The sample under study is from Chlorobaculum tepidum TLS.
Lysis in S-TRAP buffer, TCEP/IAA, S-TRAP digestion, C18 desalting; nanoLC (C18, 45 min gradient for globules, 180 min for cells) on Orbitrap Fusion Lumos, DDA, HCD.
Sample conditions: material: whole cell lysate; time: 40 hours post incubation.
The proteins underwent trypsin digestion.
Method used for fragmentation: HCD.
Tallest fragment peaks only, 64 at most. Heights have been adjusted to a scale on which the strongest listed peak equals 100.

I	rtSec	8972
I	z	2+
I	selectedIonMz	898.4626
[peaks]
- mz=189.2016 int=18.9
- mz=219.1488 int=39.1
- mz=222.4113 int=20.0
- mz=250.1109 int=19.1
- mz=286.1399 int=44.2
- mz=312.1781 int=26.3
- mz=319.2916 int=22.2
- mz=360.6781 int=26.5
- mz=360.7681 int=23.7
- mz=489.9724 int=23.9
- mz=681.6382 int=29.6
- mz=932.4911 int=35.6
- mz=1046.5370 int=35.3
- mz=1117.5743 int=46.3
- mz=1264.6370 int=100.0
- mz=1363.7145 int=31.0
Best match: FVGEVFANGASWAVVSR (0.90)
PTMs: none
Chemical formula: C83H122N22O23
Precursor error: +3.0 ppm
Share of listed intensity explained: 61%
Backbone bonds with an ion: 5 of 16
From protein: UDP-N-acetylmuramoyl-tripeptide--D-alanyl-D-alanine ligase (murF, Q8KGD0)
Location: 60-76
Organism: Chlorobaculum tepidum
Assignments: a2 (219.1488), int. VGE (286.1399), y9 (932.4911), y10 (1046.5370), y11 (1117.5743), y12 (1264.6370), y13 (1363.7145)